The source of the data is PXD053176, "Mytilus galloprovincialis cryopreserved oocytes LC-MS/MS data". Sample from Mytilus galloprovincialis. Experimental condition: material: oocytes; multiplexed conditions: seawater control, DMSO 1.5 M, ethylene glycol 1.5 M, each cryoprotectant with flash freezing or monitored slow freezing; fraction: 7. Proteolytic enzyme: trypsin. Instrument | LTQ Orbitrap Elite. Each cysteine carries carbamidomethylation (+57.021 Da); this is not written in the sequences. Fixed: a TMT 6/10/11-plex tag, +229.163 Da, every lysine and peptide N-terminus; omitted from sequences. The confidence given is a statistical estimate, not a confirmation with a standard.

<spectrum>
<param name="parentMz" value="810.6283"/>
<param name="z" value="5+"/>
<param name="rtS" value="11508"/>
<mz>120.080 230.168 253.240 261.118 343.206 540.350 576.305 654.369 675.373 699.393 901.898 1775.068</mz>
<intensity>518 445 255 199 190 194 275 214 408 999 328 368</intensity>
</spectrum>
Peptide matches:
1. GQLGNPPPGTIIDTEVTKPEWYDFFLVSQSVR	0.60
Observed mass: 4048.105 Da
Peak identities:
699.393	b5
120.080	F immonium
230.168	whole tag
675.373	y6
576.305	y5
343.206	y3-H2O